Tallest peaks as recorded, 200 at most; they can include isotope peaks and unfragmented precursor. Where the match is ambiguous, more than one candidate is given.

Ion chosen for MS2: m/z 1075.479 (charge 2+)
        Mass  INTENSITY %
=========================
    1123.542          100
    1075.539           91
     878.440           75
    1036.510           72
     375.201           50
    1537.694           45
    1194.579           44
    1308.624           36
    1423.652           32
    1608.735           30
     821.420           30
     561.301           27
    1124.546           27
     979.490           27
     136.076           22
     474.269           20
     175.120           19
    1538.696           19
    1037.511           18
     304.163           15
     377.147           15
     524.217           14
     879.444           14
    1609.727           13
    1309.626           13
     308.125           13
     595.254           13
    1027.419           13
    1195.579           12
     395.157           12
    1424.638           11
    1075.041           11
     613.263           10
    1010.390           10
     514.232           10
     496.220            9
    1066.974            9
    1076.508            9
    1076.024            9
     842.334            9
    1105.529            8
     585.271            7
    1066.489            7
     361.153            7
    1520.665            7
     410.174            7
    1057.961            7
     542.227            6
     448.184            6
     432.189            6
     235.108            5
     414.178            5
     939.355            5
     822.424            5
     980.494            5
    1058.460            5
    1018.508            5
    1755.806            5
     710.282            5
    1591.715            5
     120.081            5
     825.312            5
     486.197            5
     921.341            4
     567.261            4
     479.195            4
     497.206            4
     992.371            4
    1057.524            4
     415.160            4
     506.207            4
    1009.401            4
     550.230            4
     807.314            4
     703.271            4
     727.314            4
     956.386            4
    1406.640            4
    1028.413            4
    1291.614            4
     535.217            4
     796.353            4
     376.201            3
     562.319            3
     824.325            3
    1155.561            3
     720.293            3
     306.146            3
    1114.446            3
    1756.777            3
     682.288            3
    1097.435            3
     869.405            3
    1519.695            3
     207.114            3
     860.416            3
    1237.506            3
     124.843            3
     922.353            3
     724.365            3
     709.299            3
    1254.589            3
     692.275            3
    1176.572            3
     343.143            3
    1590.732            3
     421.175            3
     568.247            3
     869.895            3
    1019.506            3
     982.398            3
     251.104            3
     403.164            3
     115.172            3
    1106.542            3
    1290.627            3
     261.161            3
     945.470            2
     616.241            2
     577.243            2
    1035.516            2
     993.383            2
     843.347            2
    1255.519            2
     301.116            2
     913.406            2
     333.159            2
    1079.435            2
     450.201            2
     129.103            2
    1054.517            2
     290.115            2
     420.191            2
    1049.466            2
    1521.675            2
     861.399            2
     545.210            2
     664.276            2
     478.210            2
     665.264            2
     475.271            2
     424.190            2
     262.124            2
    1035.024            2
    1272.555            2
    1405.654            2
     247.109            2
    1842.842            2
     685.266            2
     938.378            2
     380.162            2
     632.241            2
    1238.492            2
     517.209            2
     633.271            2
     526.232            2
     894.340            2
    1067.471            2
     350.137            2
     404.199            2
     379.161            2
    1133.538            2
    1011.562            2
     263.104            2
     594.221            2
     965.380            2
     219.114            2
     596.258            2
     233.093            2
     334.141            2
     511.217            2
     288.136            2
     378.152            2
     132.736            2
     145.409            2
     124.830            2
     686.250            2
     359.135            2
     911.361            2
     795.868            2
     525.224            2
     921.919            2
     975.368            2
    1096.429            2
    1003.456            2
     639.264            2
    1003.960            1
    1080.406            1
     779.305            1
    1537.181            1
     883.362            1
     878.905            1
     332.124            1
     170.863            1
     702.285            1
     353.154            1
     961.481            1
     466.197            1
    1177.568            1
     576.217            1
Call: SGYSFANDNASGTGPYSVAER
Chance of being right: 0.99
Mods: none; Chemical formula: C91H132N26O35; Intensity explained: 72%; Cleavages seen: 19 of 20; From protein: Oligopeptide/dipeptide ABC transporter, periplasmic oligopeptide/dipeptide-binding protein (DVU_0169, Q72FP4); Neutral mass: 2148.943 Da; Order not shown by the fragments: S1-G2
Assigned peaks: 120.081 (immonium F) | 136.076 (immonium Y) | 175.120 (y1) | 207.114 (SF-CO internal) | 219.114 (FA internal) | 233.093 (YS-H2O internal) | 235.108 (SF internal) | 251.104 (YS internal) | 288.136 (SFA-H2O internal) | 290.115 (b3-H2O) | 301.116 (AND internal) | 304.163 (y2) | 306.146 (SFA internal) | 308.125 (b3) | 333.159 (FAN internal) | 375.201 (y3) | 376.201 (y3 M+1) | 377.147 (b4-H2O) | 378.152 (b4-H2O M+1) | 395.157 (b4) | 415.160 (ANDN internal) | 420.191 (SFAN internal) | 448.184 (FAND internal) | 474.269 (y4) | 475.271 (y4 M+1) | 514.232 (a5) | 524.217 (b5-H2O) | 525.224 (b5-H2O M+1) | 542.227 (b5) | 561.301 (y5) | 585.271 (a6) | 595.254 (b6-H2O) | 596.258 (b6-H2O M+1) | 613.263 (b6) | 709.299 (b7-H2O) | 710.282 (b7-NH3) | 724.365 (y6) | 727.314 (b7) | 795.868 (y16-H2O++) | 796.353 (y16-NH3++) | 821.420 (y7) | 822.424 (y7 M+1) | 824.325 (b8-H2O) | 825.312 (b8-NH3) | 842.334 (b8) | 869.405 (y17-H2O++) | 869.895 (y17-NH3++) | 878.440 (y8) | 879.444 (y8 M+1) | 913.406 (y18-NH3++) | 921.919 (y18++) | 939.355 (b9-NH3) | 956.386 (b9) | 961.481 (y9-H2O) | 979.490 (y9) | 980.494 (y9 M+1) | 1003.456 (y19++) | 1003.960 (y19++ M+1) | 1009.401 (b10-H2O) | 1010.390 (b10-NH3) | 1018.508 (y10-H2O) | 1019.506 (y10-H2O M+1) | 1027.419 (b10) | 1028.413 (b10 M+1) | 1036.510 (y10) | 1037.511 (y10 M+1) | 1066.974 (parent-NH3++) | 1067.471 (parent-NH3++ M+1) | 1096.429 (b11-H2O) | 1105.529 (y11-H2O) | 1106.542 (y11-H2O M+1) | 1114.446 (b11) | 1123.542 (y11) | 1124.546 (y11 M+1) | 1176.572 (y12-H2O) | 1177.568 (y12-H2O M+1) | 1194.579 (y12) | 1195.579 (y12 M+1) | 1308.624 (y13) | 1309.626 (y13 M+1) | 1423.652 (y14) | 1519.695 (y15-H2O) | 1520.665 (y15-NH3) | 1521.675 (y15-NH3 M+1) | 1537.694 (y15) | 1538.696 (y15 M+1) | 1590.732 (y16-H2O) | 1591.715 (y16-NH3) | 1608.735 (y16) | 1609.727 (y16 M+1) | 1755.806 (y17) | 1842.842 (y18)

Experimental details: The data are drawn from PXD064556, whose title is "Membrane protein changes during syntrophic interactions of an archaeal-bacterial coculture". Species listed for the study: Nitratidesulfovibrio vulgaris str. Hildenborough and Methanococcus maripaludis S2. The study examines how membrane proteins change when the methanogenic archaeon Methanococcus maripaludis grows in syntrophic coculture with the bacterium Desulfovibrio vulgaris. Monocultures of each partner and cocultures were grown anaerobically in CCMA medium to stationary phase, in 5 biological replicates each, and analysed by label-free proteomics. Experimental condition: material: whole cells; medium: CCMA medium, anaerobic, 37 °C; time: stationary phase. Digestion enzyme: trypsin. Spectra from Orbitrap Exploris 480, fragmentation method HCD.